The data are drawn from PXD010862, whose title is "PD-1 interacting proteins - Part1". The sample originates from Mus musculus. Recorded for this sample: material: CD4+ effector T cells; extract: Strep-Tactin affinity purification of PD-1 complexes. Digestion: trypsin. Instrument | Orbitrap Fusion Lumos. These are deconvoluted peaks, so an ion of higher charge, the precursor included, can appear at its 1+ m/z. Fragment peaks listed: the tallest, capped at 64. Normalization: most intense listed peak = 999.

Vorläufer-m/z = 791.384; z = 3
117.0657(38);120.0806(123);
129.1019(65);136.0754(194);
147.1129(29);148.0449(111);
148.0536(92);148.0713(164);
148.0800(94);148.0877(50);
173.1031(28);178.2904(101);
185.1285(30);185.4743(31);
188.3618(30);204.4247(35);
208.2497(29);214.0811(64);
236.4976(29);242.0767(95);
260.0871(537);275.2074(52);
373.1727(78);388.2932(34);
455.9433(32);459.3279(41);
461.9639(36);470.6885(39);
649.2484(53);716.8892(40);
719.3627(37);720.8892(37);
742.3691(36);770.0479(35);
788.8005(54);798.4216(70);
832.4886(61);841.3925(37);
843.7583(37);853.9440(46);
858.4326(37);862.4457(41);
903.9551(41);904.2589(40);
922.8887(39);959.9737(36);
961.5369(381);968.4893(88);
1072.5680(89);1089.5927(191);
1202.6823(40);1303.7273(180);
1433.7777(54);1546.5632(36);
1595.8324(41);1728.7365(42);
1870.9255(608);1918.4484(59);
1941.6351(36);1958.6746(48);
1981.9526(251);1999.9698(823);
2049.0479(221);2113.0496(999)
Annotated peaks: 147.1129 y1; 275.2074 y2; 388.2932 y3; 459.3279 y4; 832.4886 y7; 961.5369 y8; 1089.5927 y9; 1202.6823 y10; 1303.7273 y11; 716.8892 y12^2; 1595.8324 y13; 798.4216 y13^2; 862.4457 y14^2; 1870.9255 y15; 1999.9698 y16; 2113.0496 y17; 260.0871 b2; 373.1727 b3; 649.2484 b5; 129.1019 y1-H2O; 1072.5680 y9-NH3; 853.9440 y14-NH3^2; 1981.9526 y16-H2O; 2049.0479 y17-CH4SO; 242.0767 b2-H2O; 117.0657 a1; 770.0479 parent-CH4SO^3; 185.1285 AL internal; 136.0754 imm Y
Proposed sequence: (cam)-SDLEM(ox)QYETLQEELMALKK - likely, 65%; SD(cam)LEM(ox)QYETLQEELMALKK - unlikely, 5%
The fragments leave the site open.